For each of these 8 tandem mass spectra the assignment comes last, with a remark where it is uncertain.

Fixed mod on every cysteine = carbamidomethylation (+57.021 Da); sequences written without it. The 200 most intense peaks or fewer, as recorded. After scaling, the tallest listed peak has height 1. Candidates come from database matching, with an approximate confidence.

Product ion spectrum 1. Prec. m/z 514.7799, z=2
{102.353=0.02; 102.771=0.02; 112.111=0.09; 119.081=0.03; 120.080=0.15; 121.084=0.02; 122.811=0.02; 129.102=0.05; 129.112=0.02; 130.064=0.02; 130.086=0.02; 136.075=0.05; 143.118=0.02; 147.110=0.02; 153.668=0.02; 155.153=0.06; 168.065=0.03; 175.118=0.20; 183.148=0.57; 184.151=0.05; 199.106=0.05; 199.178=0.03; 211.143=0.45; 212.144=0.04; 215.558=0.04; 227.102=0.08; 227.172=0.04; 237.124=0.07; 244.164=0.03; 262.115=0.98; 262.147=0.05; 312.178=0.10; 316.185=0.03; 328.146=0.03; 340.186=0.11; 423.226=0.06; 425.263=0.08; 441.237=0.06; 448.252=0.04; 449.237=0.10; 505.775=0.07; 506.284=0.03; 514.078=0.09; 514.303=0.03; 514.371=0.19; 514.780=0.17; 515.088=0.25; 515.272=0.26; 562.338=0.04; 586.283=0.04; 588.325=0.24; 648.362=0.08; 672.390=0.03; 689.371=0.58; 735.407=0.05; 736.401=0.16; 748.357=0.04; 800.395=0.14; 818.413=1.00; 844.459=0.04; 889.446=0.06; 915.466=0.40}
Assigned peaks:
  112.11 a(1)
  129.11 immonium R
  136.08 immonium Y
  175.12 y(1)
  183.15 a(2)
  184.15 a(2) 13C
  211.14 b(2)
  212.14 b(2) 13C
  312.18 y(2)
  340.19 b(3)
  423.23 b(4)-H2O
  425.26 y(3)
  441.24 b(4)
  505.78 precursor-H2O++
  514.78 precursor++
  586.28 b(5)-H2O
  588.33 y(4)
  689.37 y(5)
  800.40 y(6)-H2O
  818.41 y(6)
  889.45 y(7)
Proposed sequence: [+26.0157]-LAETYLHR
ID confidence: medium

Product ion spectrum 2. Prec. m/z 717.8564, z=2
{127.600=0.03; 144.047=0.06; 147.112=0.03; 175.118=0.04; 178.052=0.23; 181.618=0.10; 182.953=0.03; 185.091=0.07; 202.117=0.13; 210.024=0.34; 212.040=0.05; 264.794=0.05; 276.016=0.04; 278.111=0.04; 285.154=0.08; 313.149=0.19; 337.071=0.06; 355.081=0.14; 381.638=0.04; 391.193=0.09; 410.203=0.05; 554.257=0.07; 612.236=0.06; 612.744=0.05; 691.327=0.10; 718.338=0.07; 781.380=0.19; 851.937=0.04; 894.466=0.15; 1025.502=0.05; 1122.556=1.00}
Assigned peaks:
  175.12 y(1)
  185.09 b(2)
  285.15 a(3)
  313.15 b(3)
  391.19 y(3)
  410.20 b(4)
  554.26 y(4)
  781.38 y(6)
  894.47 y(7)
  1025.50 y(8)
  1122.56 y(9)
Proposed sequence: [+26.0157]-TGQPMINLYTDR
ID confidence: fairly high
Theoretical neutral mass: 1433.6973 Da
Error: +0.7 ppm

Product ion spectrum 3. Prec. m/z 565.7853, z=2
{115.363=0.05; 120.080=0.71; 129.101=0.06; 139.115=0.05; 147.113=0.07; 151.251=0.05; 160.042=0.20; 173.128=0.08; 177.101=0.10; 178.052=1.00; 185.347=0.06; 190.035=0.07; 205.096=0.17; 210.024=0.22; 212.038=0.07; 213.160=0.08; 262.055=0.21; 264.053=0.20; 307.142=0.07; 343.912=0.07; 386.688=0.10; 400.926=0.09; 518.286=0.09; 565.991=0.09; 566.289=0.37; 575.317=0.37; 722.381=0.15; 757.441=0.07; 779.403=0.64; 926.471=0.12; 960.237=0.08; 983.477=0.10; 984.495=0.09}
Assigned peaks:
  120.08 immonium F
  129.10 y(1)-H2O
  147.11 y(1)
  177.10 a(2)
  205.10 b(2)
  518.29 y(5)
  575.32 y(6)
  722.38 y(7)
  779.40 y(8)
  926.47 y(9)
  983.48 y(10)
Proposed sequence: FGFGFGGTGK[+27.9949]K
ID confidence: fairly high
Theoretical neutral mass: 1129.5556 Da
Error: +0.4 ppm

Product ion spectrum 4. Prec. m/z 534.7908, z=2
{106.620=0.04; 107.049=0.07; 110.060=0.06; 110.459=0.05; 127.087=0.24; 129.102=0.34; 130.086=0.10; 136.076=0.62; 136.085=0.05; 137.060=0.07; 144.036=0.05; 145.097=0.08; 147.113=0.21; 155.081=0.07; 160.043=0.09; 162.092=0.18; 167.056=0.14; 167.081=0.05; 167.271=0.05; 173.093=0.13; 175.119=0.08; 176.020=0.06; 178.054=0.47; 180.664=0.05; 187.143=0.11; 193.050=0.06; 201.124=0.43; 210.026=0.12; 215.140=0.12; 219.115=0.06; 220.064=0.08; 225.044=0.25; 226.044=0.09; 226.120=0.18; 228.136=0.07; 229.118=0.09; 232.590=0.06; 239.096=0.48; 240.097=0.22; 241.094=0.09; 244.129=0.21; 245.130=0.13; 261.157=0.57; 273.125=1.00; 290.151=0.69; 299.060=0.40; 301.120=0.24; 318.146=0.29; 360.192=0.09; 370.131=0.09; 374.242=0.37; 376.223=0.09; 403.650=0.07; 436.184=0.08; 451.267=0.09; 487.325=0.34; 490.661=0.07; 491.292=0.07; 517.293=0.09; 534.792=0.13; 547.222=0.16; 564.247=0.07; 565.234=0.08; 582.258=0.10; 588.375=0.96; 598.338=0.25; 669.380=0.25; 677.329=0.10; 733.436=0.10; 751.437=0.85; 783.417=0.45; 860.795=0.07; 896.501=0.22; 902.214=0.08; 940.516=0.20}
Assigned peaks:
  127.09 a(1)
  129.10 y(1)-H2O
  130.09 y(1)-NH3
  136.08 immonium Y
  147.11 y(1)
  155.08 b(1)
  187.14 internal TL-CO
  215.14 internal TL
  228.14 internal LN
  244.13 y(2)-NH3
  261.16 y(2)
  290.15 a(2)
  301.12 b(2)-NH3
  318.15 b(2)
  374.24 y(3)
  376.22 y(6)++
  487.33 y(4)
  491.29 internal YTLL
  534.79 precursor++
  564.25 b(4)-H2O
  565.23 b(4)-NH3
  582.26 b(4)
  588.38 y(5)
  677.33 b(5)-H2O
  751.44 y(6)
Proposed sequence: [+26.0157]-QYYTLLNK
ID confidence: low

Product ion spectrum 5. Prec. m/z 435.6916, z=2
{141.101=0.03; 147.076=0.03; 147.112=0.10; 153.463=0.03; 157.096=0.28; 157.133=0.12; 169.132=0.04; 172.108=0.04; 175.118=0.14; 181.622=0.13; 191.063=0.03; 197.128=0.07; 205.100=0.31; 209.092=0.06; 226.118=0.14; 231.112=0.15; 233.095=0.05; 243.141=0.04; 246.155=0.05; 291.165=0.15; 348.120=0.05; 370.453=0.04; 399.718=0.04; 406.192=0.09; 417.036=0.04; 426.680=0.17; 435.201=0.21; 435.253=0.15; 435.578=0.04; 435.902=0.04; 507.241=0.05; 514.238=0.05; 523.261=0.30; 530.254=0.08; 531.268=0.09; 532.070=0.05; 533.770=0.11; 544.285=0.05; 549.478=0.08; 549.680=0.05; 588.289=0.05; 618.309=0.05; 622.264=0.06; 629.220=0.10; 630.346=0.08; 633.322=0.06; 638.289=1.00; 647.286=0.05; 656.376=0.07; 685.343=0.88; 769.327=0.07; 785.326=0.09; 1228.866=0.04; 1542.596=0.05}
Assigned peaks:
  175.12 y(1)
  205.10 a(2)
  233.10 b(2)
  348.12 b(3)
  523.26 y(4)
  638.29 y(5)
  769.33 y(6)
Proposed sequence: TMDYQGR
ID confidence: fairly high
Theoretical neutral mass: 869.3702 Da
Error: -1.7 ppm
Cleavage: one end was not made by the enzyme

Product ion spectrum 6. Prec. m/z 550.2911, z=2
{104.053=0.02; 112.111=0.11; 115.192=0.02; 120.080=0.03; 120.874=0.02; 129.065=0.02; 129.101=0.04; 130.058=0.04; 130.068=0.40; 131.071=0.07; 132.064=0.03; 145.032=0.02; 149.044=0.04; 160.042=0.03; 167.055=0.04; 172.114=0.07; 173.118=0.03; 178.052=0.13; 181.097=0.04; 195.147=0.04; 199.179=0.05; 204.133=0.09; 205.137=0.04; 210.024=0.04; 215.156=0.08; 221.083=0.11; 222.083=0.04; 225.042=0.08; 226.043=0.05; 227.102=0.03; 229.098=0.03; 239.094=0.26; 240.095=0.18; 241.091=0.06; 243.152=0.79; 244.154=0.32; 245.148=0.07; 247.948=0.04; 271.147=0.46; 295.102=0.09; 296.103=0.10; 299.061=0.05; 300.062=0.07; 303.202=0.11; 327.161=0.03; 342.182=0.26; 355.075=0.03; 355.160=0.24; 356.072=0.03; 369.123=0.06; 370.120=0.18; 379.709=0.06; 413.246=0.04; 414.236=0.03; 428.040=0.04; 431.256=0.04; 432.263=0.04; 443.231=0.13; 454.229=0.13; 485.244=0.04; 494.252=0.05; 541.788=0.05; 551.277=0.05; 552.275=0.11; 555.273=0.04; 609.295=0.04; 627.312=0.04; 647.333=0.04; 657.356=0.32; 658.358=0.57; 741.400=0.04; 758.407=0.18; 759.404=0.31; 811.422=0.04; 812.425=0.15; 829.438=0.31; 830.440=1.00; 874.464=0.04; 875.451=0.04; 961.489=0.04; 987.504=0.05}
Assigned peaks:
  104.05 immonium M
  112.11 a(1)
  129.10 y(1)-H2O
  204.13 y(2)
  243.15 a(2)
  244.15 a(2) 13C
  271.15 b(2)
  303.20 y(3)
  342.18 b(3)
  355.16 internal PEQ
  379.71 y(7)++
  414.24 y(4)-NH3
  431.26 y(4)
  443.23 b(4)
  454.23 internal PEQV
  541.79 precursor-NH3++
  657.36 y(6)
  758.41 y(7)
  811.42 y(8)-H2O
  829.44 y(8)
Proposed sequence: [+26.0157]-IMATPEQVGK
ID confidence: fairly high
Theoretical neutral mass: 1098.5743 Da
Error: -6.1 ppm

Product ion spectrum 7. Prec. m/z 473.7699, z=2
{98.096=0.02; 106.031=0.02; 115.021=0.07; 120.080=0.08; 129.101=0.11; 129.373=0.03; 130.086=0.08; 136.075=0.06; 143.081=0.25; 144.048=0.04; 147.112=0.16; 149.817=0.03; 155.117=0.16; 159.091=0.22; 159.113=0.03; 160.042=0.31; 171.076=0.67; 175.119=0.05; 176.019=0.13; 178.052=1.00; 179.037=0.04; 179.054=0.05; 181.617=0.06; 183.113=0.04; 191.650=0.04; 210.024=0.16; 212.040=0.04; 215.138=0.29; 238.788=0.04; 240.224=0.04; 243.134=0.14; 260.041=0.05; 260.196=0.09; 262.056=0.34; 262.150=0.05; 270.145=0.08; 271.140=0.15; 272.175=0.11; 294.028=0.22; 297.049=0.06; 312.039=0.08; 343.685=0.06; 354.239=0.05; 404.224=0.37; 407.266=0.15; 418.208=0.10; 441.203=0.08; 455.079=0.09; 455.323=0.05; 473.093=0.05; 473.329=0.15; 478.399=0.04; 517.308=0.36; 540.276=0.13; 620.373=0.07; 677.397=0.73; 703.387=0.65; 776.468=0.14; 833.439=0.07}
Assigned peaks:
  120.08 immonium F
  129.10 y(1)-H2O
  130.09 y(1)-NH3
  143.08 a(2)
  147.11 y(1)
  171.08 b(2)
  260.20 y(2)
  270.15 b(3)
  271.14 internal VGN
  407.27 y(3)
  418.21 internal GNVF
  441.20 b(5)
  540.28 b(6)
  620.37 y(5)
  677.40 y(6)
  776.47 y(7)
Proposed sequence: [+26.0157]-SGVGNVFIK
ID confidence: medium

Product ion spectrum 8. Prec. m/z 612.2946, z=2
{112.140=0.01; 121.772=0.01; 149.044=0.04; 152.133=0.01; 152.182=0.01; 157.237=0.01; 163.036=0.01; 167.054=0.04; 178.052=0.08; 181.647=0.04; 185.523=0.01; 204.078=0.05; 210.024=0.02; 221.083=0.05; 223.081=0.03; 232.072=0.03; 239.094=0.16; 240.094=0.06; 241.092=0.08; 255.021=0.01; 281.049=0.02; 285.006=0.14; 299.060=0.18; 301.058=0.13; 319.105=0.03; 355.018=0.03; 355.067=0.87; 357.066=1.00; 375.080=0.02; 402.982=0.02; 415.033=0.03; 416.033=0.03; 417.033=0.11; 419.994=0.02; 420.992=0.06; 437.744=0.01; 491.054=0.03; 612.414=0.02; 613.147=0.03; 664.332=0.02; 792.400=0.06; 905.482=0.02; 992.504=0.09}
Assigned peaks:
  204.08 a(2)
  232.07 b(2)
  319.11 b(3)
  664.33 y(5)
  792.40 y(6)
  905.48 y(7)
  992.50 y(8)
Proposed sequence: CASIQK[+27.9949]FGER
ID confidence: very low

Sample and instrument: The origin of the sample is Homo sapiens. The digest was prepared with trypsin. MS instrument: Orbitrap Eclipse. Charge deconvolution was applied to those fragments whose charge was readable.